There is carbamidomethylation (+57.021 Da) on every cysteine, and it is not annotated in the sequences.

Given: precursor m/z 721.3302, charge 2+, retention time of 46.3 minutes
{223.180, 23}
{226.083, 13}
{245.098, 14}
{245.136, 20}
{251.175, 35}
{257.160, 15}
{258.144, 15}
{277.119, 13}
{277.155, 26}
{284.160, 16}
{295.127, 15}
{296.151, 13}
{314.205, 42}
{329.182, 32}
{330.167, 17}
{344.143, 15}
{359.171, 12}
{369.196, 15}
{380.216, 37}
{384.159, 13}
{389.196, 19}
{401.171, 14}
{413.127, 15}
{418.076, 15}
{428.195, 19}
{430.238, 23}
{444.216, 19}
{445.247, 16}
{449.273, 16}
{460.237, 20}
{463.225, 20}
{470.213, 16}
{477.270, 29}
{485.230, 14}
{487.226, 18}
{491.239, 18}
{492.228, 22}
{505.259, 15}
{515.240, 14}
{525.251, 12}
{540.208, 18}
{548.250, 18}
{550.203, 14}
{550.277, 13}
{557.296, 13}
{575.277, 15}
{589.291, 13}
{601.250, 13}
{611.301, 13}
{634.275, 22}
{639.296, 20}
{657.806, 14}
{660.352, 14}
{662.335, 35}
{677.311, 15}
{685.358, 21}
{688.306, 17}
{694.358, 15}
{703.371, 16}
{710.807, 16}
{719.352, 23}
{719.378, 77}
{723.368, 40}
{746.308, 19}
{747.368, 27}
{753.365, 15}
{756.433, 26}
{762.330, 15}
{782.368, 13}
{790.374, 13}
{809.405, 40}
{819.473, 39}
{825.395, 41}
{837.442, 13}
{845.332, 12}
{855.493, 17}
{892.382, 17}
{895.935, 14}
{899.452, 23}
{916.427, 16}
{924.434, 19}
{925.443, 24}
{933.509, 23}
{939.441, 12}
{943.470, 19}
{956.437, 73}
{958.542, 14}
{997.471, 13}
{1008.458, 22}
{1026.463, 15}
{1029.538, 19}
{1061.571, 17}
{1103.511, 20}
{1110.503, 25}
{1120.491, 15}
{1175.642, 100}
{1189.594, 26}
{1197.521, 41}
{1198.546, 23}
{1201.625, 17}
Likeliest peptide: LMSDADGLFSEEK
Confidence in the match: 90%
Lower-ranked matches: n/a
Modified residues: none
Chemical formula: C61H96N14O24S
Calculated monoisotopic mass: 1440.6443 Da
Bond coverage: 6 of 12
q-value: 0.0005
Precursor neutral mass: 1440.646 Da
Assignments:
245.136 b2
258.144 y2-H2O
492.228 y4
639.296 y5
809.405 y7
924.434 y8
1110.503 y10
1197.521 y11

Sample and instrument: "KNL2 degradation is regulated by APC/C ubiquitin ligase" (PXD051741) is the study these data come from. The origin of the sample is Arabidopsis thaliana. Sample conditions: extract: IgG bead affinity purification, in-gel tryptic digest. The sample was digested using trypsin. Note that the instrument was maXis.